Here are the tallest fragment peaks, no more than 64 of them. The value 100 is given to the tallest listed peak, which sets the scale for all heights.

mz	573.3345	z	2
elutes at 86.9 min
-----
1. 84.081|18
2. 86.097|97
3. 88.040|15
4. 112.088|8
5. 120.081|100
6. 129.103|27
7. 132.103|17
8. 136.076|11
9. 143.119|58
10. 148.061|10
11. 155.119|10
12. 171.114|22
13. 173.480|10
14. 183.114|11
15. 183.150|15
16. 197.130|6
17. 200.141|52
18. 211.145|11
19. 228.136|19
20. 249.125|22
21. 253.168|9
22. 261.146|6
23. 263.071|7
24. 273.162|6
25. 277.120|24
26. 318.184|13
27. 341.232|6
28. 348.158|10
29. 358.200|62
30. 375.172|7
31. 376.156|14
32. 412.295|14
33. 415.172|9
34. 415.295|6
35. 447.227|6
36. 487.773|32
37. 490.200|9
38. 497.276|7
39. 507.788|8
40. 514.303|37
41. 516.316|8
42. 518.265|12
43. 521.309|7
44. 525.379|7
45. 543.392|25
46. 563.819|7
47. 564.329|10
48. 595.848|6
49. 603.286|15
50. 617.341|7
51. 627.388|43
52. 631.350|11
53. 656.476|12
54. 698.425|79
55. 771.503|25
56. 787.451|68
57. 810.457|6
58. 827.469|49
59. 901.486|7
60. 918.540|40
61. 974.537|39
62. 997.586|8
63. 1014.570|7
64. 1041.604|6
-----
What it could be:
- NLM[Oxidation]DIKIGLL 75%
- NIM[Oxidation]DIKIGLL 20%
Observed mass: 1144.654 Da
Ions assigned for the leading candidate:
86.097	immonium L/I
200.141	a2
918.540	y8
771.503	y7
543.392	y5
228.136	b2
84.081	immonium K-NH3
132.103	y1
603.286	b5
88.040	immonium D
376.156	int. LM[Oxidation]D
412.295	int. IKIG
656.476	y6
564.329	parent-H2O²⁺
490.200	b4
507.788	b9²⁺
516.316	y9²⁺
375.172	b3
1014.570	b9
901.486	b8
415.295	y4
Probable second peptide in the scan: GIFEALRPLE, charge 2, m/z 572.82; its peaks: y1 148.061, b2 171.114, y2 261.146, b3 318.184, y3 358.200, b4 447.227, y4 514.303, b5 518.265, y5 627.388, b6 631.350, y6 698.425, b7 787.451, y7 827.469, y8 974.537, b9 997.586

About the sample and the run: Species sampled: Homo sapiens. Experimental condition: run type: fraction series; strain: SK-N-MC expressing HLA-A*02:01; material: cells; health: Ewing sarcoma; treatment: interferon gamma; dose: 100 IU/mL; time: 24 h; extract: HLA class I peptides (bb7.2 immunoprecipitation); fraction: 2. No protease was added before measurement. Spectra were acquired by HCD fragmentation; the instrument was Orbitrap Fusion.